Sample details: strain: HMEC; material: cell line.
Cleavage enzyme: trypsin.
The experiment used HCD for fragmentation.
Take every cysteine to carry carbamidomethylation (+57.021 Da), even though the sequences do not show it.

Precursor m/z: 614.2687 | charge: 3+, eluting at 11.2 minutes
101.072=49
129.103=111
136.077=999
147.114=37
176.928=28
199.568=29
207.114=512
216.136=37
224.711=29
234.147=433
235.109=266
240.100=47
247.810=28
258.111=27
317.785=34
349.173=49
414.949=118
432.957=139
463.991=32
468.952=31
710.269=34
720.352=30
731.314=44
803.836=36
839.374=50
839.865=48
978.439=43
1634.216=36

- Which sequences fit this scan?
  YAEQQNEEEKNEN[+0.9840]SK
ID confidence: firm, 99%
Alternatives: none close

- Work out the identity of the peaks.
  101.072 imm. Q; 129.103 y1-H2O; 136.077 imm. Y; 147.114 y1; 207.114 a2; 216.136 y2-H2O; 234.147 y2; 235.109 b2; 240.100 EQ-H2O internal; 258.111 EQ internal; 349.173 y3; 720.352 y6; 803.836 y13(2+); 839.374 y14(2+); 978.439 y8

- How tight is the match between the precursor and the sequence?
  +4.6 ppm, based on a calculated m/z of 614.2659.

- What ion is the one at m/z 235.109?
  At m/z 235.109 the ion is b2, which denotes the first 2 residues (YA), charge 1+.

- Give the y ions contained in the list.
  y1, y2, y3, y6, y8, y13 and y14.